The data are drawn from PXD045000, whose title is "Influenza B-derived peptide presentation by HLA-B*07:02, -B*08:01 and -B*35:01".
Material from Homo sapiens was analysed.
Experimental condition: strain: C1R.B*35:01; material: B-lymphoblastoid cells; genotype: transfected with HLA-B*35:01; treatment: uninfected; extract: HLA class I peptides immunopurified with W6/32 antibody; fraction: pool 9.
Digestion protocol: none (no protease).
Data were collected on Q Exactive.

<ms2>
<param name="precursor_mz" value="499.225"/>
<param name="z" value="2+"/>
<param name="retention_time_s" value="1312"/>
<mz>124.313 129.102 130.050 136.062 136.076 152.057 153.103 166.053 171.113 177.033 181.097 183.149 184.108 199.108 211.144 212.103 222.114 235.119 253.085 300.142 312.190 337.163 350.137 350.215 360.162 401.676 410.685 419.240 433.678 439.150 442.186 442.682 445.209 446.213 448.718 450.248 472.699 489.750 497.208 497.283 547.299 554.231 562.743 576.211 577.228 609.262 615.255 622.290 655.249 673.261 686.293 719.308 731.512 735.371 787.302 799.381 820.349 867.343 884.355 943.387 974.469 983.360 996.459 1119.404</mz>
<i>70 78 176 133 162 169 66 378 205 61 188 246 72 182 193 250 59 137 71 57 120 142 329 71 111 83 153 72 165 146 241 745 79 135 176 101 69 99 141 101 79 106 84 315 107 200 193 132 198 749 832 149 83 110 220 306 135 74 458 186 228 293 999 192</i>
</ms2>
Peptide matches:
1. LPNPHSGEM(+15.99)	99%
Molecular formula: C41H64N12O15S; Monoisotopic mass: 996.4335 Da; Matched intensity: 34%; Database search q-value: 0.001; Protein's organism: Homo sapiens; Order not shown by the fragments: S6-E8
Peak identities:
673.261 → y6+
442.682 → y8++
884.355 → y8+
166.053 → y1+
576.211 → y5+
183.149 → a2+
787.302 → y7+
609.262 → y6-CH4SO+
655.249 → y6-H2O+
211.144 → b2+
433.678 → y8-H2O++
410.685 → y8-CH4SO++
439.150 → y4+
446.213 → internal PNPH